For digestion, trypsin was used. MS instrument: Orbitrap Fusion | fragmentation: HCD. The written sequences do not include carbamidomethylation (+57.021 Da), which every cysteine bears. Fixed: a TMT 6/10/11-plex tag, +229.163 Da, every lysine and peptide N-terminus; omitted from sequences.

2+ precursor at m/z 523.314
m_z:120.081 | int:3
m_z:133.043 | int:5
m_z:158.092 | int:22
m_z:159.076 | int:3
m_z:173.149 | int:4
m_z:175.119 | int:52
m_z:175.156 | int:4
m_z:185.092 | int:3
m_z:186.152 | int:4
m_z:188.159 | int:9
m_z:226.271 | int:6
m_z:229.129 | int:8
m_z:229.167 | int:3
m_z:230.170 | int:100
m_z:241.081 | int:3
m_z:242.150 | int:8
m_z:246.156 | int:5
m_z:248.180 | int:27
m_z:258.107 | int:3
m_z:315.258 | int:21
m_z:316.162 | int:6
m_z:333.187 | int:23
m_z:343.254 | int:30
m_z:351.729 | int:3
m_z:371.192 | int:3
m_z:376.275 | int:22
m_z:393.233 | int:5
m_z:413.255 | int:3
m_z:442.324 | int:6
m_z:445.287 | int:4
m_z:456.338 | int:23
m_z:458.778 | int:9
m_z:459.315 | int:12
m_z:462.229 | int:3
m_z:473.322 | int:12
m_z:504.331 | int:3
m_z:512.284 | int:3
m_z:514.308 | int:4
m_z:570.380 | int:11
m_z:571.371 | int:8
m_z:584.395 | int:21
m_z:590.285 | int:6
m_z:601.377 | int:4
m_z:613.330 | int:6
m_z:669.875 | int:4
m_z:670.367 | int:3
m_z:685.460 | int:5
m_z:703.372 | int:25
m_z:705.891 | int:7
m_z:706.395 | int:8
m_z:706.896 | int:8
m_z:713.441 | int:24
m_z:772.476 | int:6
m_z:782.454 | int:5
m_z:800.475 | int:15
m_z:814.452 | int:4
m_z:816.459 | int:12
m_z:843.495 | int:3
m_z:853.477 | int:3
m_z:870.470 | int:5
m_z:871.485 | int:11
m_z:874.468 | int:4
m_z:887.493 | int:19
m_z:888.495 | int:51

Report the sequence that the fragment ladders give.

With a charge of 2+, the precursor at m/z 523.314 amounts to 1044.613 Da as a neutral molecule.

y ladder, read from the C-terminal end, beginning with water plus a proton (19.018):
y1 175.119: +156.101 = R
y2 246.156: +71.037 = A
y3 333.187: +87.031 = S
y4 462.229: +129.042 = E
y5 590.285: +128.056 = Q
y6 703.372: +113.087 = L/I
Subtract the last y ion from the whole peptide (MH+): 342.25 = L/I with the terminal +229.16

b series, N-terminal residue first, counted from a proton (1.007):
b1 343.254: +342.247 = L/I with the terminal +229.16
b2 456.338: +113.084 = L/I
b3 584.395: +128.057 = Q
b4 713.441: +129.046 = E
b5 800.475: +87.034 = S
The whole peptide (MH+ - H2O) lies 227.14 above the last b ion, matching possibly A + R, or L/I + N, or Q + V

It matches ILQESAR, which is 1044.613 Da by calculation. The steps do not tell L from I, so the letters chosen there are not shown by the ladders.

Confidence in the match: 0.99
Peak identities: y1-NH3 158.092; y1 175.119; y2-NH3 229.129; tag ion 230.170; y2 246.156; a1 315.258; y3-NH3 316.162; y3 333.187; b1 343.254; internal LQE 371.192; b2 456.338; y4 462.229; p-H2O^2+ 514.308; b3 584.395; y5 590.285; y6 703.372; b4 713.441; a5 772.476; b5-H2O 782.454; b5 800.475